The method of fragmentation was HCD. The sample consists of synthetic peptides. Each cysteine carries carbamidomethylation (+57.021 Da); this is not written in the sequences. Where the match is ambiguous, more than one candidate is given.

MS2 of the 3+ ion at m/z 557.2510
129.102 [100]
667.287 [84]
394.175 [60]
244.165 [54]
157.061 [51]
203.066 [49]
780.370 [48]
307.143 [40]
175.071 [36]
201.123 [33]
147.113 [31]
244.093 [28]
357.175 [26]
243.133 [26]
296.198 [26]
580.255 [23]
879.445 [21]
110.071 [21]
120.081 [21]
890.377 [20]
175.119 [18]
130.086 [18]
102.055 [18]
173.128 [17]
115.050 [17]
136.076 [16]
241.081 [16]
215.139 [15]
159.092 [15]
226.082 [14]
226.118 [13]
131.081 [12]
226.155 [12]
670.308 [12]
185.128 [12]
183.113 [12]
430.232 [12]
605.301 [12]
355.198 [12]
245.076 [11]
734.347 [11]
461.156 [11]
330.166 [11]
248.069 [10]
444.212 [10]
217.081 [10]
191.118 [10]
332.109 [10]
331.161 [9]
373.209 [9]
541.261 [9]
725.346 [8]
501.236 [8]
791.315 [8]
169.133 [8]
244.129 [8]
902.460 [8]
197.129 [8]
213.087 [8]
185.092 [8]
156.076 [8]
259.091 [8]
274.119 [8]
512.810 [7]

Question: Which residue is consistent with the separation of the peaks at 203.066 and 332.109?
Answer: They sit 129.043 apart, and that matches glutamate (E) (residue mass 129.043).

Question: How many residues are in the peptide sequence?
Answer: Length: 14 residues.

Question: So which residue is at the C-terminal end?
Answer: Lysine, K.

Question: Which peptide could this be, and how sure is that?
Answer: {"SDEESDKVISWSCK": 0.99}

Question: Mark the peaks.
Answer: y1 at 147.113, y2 at 307.143, y3 at 394.175, y4 at 580.255, y5 at 667.287, y6 at 780.370, y7 at 879.445, y10²⁺ at 605.301, y12²⁺ at 734.347, b2 at 203.066, b3 at 332.109, b4 at 461.156, b8 at 890.377, y1-H2O at 129.102, y1-NH3 at 130.086, a2 at 175.071, internal SDK at 331.161, internal SDKV at 430.232, imm. E at 102.055, imm. W at 159.092

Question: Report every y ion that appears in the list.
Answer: y1, y2, y3, y4, y5, y6, y7, y10 and y12.